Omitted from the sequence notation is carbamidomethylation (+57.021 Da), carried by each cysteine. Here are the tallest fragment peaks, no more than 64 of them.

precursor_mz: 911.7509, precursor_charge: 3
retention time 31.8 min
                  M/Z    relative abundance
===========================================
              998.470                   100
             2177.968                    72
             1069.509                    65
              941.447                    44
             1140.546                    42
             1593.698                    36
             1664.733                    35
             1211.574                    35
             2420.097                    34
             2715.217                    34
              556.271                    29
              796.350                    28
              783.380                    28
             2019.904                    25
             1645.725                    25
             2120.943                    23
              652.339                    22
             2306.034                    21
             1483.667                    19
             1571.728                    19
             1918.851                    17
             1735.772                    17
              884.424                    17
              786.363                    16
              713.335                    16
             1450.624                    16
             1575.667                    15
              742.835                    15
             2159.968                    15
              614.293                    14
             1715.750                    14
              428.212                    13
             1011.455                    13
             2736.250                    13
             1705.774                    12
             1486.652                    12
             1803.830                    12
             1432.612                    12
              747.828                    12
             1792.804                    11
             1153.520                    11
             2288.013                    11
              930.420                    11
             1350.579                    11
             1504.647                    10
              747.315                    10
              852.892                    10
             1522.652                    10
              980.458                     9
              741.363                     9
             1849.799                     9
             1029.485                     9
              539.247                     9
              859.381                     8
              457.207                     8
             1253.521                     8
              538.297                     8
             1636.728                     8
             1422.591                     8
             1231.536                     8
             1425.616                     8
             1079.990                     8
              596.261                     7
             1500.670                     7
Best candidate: VDVNQGTTDVDSPTAAAAGGTMNYVTR with a sodium ion in place of a proton (+21.982 Da) (unlocalised)
Match probability: 90%
Source protein: TonB-dependent receptor (CCNA_00210, A0A0H3C4Q2) | Observed mass: 2732.231 Da
Annotation: y4+ (538.297), y5+ (652.339), y6+ (783.380), y7+ (884.424), y8+ (941.447), y9+ (998.470), y10+ (1069.509), y11+ (1140.546), y12+ (1211.574), y17++ (852.892), y18+ (1803.830), y19+ (1918.851), y20+ (2019.904), y21+ (2120.943), y22+ (2177.968), y23+ (2306.034), y23++ (1153.520), y24+ (2420.097), b4+ (428.212), b5+ (556.271), b9+ (930.420), b10+ (1029.485), b12+ (1253.521), b13+ (1350.579), b15+ (1522.652), b16+ (1593.698), b17+ (1664.733), b18+ (1735.772), b19+ (1792.804), b20+ (1849.799), y9-H2O+ (980.458), y22-H2O+ (2159.968), y23-H2O+ (2288.013), b5-NH3+ (539.247), b6-NH3+ (596.261), b15-H2O+ (1504.647), int DVNQ (457.207)

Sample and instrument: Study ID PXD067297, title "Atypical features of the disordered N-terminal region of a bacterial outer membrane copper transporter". Organism(s): Caulobacter vibrioides NA1000. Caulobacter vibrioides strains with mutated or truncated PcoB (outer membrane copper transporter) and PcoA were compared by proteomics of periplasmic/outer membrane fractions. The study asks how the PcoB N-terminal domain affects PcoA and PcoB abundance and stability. Sample conditions: strain: NA1000; medium: PYE. enzyme=trypsin. The mass spectrometer used for acquisition was timsTOF Pro.